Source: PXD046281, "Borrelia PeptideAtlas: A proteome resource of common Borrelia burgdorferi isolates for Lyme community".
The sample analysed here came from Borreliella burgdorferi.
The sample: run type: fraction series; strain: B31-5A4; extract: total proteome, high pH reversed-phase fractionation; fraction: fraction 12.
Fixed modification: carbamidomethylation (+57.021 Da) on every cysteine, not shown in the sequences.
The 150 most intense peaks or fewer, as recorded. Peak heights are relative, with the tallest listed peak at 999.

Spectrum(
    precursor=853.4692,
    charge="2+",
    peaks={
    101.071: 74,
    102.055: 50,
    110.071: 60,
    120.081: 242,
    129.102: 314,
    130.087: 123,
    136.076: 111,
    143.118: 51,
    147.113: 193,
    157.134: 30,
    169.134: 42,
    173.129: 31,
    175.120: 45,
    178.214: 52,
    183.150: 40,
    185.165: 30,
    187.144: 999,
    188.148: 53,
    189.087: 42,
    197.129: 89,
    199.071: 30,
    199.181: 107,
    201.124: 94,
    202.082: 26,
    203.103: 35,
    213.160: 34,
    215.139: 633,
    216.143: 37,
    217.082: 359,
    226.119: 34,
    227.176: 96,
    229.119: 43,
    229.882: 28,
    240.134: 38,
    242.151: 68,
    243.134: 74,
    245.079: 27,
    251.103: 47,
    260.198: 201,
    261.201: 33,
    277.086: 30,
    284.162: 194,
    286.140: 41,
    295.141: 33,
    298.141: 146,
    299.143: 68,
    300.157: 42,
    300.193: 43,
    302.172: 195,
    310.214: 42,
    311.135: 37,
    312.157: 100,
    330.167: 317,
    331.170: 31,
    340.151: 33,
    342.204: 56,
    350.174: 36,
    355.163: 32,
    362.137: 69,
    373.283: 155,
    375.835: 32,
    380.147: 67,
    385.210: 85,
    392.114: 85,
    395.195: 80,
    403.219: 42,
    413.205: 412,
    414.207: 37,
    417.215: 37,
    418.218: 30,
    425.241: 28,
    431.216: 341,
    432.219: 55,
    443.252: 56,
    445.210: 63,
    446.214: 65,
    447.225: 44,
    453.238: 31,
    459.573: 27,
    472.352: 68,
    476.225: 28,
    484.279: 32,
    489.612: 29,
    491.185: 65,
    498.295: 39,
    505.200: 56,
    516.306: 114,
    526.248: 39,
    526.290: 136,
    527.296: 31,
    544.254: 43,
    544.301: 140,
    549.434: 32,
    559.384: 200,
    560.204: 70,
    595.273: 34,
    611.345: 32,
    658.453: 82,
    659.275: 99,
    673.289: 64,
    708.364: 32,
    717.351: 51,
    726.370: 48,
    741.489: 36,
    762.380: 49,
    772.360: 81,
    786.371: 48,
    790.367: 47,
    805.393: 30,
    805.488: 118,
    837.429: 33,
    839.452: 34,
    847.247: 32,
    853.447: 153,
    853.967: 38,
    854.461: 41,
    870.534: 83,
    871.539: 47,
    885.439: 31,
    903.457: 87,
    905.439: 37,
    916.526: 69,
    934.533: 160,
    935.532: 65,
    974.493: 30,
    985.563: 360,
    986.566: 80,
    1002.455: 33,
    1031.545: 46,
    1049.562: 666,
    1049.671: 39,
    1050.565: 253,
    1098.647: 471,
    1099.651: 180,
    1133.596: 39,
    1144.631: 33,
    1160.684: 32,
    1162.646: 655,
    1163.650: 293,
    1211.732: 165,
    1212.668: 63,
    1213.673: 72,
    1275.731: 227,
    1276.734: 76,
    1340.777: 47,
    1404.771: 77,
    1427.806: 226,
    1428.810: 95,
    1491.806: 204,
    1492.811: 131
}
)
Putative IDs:
1. TLSEIIDEM[Oxidation]VSVILK | confident
Modified residues: oxidation on M9
Chemical formula: C75H132N16O26S
Calculated mass: 1704.9219 Da
Precursor error: +1.1 ppm
Backbone bonds with an ion: 13 of 14
Annotated peaks: imm(E) 102.055, y1-H2O 129.102, y1-NH3 130.087, y1 147.113, internal-LS-CO 173.129, internal-VI-CO 185.165, a2 187.144, a2 isotope 188.148, internal-SE-CO 189.087, b2-H2O 197.129, internal-SE-H2O 199.071, internal-II-CO 199.181, internal-LS 201.124, internal-VI 213.160, b2 215.139, b2 isotope 216.143, internal-SE 217.082, internal-II 227.176, internal-ID 229.119, internal-EI 243.134, internal-DE 245.079, y2 260.198, y2 isotope 261.201, internal-EM[Oxidation] 277.086, b3-H2O 284.162, internal-SVI 300.193, b3 302.172, internal-LSE-H2O 312.157, internal-LSE 330.167, internal-LSE isotope 331.170, internal-IID 342.204, y3 373.283, internal-DEM[Oxidation] 392.114, a4 403.219, b4-H2O 413.205, b4-H2O isotope 414.207, b4 431.216, b4 isotope 432.219, internal-LSEI 443.252, y4 472.352, internal-DEM[Oxidation]V 491.185, internal-IDEM[Oxidation] 505.200, a5 516.306, b5-H2O 526.290, b5-H2O isotope 527.296, b5 544.301, y5 559.384, y6 658.453, y7-CH4SO 741.489, y7 805.488, y8-CH4SO 870.534, y8-CH4SO isotope 871.539, y8-H2O 916.526, y8 934.533, y8 isotope 935.532, y9-CH4SO 985.563, y9-CH4SO isotope 986.566, y9-H2O 1031.545, y9 1049.562, y9 isotope 1050.565, y10-CH4SO 1098.647, y10-CH4SO isotope 1099.651, y10-H2O 1144.631, y10 1162.646, y10 isotope 1163.650, y11-CH4SO 1211.732, y11 1275.731, y11 isotope 1276.734, y12-CH4SO 1340.777, y12 1404.771, y13-CH4SO 1427.806, y13-CH4SO isotope 1428.810, y13 1491.806, y13 isotope 1492.811